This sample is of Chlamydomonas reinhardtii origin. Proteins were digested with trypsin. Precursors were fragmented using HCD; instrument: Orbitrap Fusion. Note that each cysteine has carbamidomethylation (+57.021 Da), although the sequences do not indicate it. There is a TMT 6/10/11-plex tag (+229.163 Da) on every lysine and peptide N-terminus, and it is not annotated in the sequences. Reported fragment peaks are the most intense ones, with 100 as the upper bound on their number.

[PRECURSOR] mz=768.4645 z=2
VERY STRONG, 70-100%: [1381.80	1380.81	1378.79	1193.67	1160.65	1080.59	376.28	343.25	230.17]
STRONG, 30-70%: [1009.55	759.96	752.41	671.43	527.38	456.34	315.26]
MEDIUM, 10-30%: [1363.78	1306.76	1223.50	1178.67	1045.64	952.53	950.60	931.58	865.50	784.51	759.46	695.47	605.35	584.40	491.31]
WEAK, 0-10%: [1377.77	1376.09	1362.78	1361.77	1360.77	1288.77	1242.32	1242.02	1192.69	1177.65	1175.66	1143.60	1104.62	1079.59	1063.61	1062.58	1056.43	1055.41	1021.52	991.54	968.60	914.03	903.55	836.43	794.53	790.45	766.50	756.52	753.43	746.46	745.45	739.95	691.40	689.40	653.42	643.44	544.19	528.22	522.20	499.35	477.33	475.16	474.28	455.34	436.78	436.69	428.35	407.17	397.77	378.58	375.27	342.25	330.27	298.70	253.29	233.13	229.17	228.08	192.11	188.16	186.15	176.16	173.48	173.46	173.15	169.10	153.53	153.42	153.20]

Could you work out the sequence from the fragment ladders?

Precursor m/z 768.4645 at 2+ works out to 1534.914 Da neutral mass.

Here is the y series, read from the C-terminus and starting from water plus a proton (19.018):
y1 376.28: +357.26 = K(+229.16)
y2 491.31: +115.03 = D
y3 605.35: +114.04 = N
y4 752.41: +147.06 = F
y5 865.50: +113.09 = L/I
y6 952.53: +87.03 = S
y7 1009.55: +57.02 = G
y8 1080.59: +71.04 = A
y9 1193.67: +113.08 = L/I
Step from the last y ion to MH+: 342.25 = L/I with the terminal +229.16

The b ions, taken from the N-terminus, build up from a proton (1.007):
b1 343.25: +342.24 = L/I with the terminal +229.16
b2 456.34: +113.09 = L/I
b3 527.38: +71.04 = A
b4 584.40: +57.02 = G
b5 671.43: +87.03 = S
b6 784.51: +113.08 = L/I
b7 931.58: +147.07 = F
b8 1045.64: +114.06 = N
b9 1160.65: +115.01 = D
From the last b ion up to MH+ less water: 357.26 = K(+229.16)

Assigned peptide LLAGSIFNDK, theoretical mass 1534.912 Da. The masses do not tell L from I, so that choice is not read from the ladders.

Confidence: 99%
Peak assignments: y1 +K at 376.28, y2 +D at 491.31, y3 +N at 605.35, y4 +F at 752.41, y5 +I at 865.50, y6 +S at 952.53, y7 +G at 1009.55, y8 +A at 1080.59, y9 +L at 1193.67, b1 +L at 343.25, b2 +L at 456.34, b3 +A at 527.38, b4 +G at 584.40, b5 +S at 671.43, b6 +I at 784.51, b7 +F at 931.58, b8 +N at 1045.64, b9 +D at 1160.65, y2-NH3 at 474.28, y7-H2O at 991.54, y8-H2O at 1062.58, y9-H2O at 1175.66, b5-H2O at 653.42, b6-H2O at 766.50, a1 at 315.26, a2 at 428.35, a6 at 756.52, p-H2O 2+ at 759.46, p-NH3 2+ at 759.96, whole tag at 230.17